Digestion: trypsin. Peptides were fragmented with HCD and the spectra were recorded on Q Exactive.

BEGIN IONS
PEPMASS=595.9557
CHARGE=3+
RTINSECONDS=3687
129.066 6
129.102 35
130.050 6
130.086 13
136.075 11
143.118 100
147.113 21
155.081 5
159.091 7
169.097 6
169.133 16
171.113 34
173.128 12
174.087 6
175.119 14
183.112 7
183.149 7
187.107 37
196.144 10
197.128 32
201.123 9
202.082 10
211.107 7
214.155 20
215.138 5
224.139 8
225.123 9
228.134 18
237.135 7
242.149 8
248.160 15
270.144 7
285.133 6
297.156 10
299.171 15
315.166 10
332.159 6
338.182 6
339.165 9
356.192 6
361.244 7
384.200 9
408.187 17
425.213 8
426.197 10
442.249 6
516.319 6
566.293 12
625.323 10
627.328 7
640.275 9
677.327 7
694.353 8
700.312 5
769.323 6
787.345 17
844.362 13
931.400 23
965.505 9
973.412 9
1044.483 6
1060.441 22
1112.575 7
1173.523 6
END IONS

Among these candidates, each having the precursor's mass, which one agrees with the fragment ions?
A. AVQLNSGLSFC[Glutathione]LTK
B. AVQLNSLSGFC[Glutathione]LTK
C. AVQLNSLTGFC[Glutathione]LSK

Answer: B (AVQLNSLSGFC[Glutathione]LTK).

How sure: 0.90
Peaks accounted for: 147.113: y1 | 248.160: y2 | 361.244: y3 | 769.323: y4 | 973.412: y6 | 1060.441: y7 | 1173.523: y8 | 171.113: b2 | 299.171: b3 | 129.102: y1-H2O | 130.086: y1-NH3 | 143.118: a2 | 297.156: int. LNS-H2O | 315.166: int. LNS | 356.192: int. QLN